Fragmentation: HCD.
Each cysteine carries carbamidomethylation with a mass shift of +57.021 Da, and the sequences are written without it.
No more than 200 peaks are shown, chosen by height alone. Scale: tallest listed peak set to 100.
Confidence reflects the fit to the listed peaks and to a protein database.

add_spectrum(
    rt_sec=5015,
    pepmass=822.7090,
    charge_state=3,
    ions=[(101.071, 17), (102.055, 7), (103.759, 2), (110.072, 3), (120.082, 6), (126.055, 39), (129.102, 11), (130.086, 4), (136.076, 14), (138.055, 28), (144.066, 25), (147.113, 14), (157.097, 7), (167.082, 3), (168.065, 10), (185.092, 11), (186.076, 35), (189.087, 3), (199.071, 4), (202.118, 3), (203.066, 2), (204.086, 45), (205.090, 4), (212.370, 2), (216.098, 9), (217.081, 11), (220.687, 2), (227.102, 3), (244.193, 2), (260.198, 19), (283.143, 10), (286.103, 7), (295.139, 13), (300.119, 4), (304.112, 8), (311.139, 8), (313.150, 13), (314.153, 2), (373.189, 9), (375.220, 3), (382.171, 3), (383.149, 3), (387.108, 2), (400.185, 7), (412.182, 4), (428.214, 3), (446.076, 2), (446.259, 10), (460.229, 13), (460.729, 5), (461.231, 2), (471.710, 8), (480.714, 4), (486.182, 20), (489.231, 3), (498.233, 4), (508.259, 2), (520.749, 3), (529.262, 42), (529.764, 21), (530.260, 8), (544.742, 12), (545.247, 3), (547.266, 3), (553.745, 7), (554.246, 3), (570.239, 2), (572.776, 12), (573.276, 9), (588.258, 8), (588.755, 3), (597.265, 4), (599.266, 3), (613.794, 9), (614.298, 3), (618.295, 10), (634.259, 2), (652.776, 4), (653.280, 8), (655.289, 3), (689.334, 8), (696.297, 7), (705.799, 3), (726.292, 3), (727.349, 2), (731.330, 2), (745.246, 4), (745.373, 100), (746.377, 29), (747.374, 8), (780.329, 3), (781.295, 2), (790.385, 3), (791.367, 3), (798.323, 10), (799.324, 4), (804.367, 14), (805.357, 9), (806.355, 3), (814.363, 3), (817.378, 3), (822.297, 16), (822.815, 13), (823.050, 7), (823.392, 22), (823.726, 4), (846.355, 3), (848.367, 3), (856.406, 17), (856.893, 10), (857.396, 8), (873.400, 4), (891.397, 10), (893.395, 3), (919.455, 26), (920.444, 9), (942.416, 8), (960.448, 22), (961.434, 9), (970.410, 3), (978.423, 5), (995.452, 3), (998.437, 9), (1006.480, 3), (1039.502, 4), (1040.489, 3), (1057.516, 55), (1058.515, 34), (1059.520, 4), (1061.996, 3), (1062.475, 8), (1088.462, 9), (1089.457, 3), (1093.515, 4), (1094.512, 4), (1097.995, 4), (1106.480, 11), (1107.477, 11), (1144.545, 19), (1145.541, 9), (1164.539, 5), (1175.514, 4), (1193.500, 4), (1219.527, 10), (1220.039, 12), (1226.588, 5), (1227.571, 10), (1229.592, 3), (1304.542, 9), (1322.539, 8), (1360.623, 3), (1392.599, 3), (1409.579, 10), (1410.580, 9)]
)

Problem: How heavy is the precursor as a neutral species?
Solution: Applying (m/z − 1.00728) × 3 yields 2465.105 Da.

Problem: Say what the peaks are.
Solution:
745.373  y(7)
1057.516  y(10)
529.262  y(10)(2+)
1058.515  y(10) 13C
746.377  y(7) 13C
960.448  y(9)
529.764  y(10)(2+) 13C
486.182  int PSDAD
260.198  y(2)
1144.545  y(11)
101.071  imm. Q
856.406  y(8)-17
136.076  imm. Y
804.367  b(7)
147.113  y(1)
313.150  int PSQ
295.139  int PSQ-18
544.742  b(10)-18(2+)
572.776  y(11)(2+)
185.092  int SP
1106.480  b(10)
217.081  int SE
129.102  y(1)-18
1107.477  b(10) 13C
891.397  b(8)
283.143  a(2)
1409.579  b(13)
446.259  y(4)
618.295  b(5)
216.098  int SQ
1145.541  y(11) 13C
1410.580  b(13) 13C
1304.542  b(12)-18
1088.462  b(10)-18
373.189  y(7)(2+)
573.276  y(11)(2+) 13C
304.112  int SES
653.280  b(12)-17(2+)
1322.539  b(12)
747.374  y(7) 13C2
311.139  b(2)
530.260  y(10)(2+) 13C2
689.334  b(6)
588.258  b(11)-18(2+)
102.055  imm. E
157.097  int SP-28
286.103  int SES-18
553.745  b(10)(2+)
696.297  b(13)-18(2+)
120.082  imm. F
978.423  b(9)
130.086  y(1)-17
1175.514  b(11)-18
652.776  b(12)-18(2+)
1039.502  y(10)-18
597.265  b(11)(2+)
199.071  int SE-18
300.119  int PSD
1193.500  b(11)
873.400  b(8)-18
1059.520  y(10) 13C2
480.714  b(9)-18(2+)
547.266  b(4)
375.220  y(3)
599.266  int PSDADI
1040.489  y(10)-17
1089.457  b(10)-18 13C
554.246  b(10)(2+) 13C
588.755  b(11)-18(2+) 13C
110.072  imm. H
520.749  y(10)-17(2+)
1360.623  y(13)
428.214  y(8)-18(2+)
189.087  int SE-28
167.082  int SP-18
545.247  b(10)-18(2+) 13C
203.066  int DS
314.153  int PSQ 13C
727.349  y(7)-18

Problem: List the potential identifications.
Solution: YFVHAADSSQSESPSQPSDADIK 0.99

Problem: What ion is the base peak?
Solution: The peak at m/z 745.373 is y(7): the last 7 residues (PSDADIK), charge 1+.

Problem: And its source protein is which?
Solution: Nuclear factor 1 A-type (NFIA, Q12857), residues 181 to 203.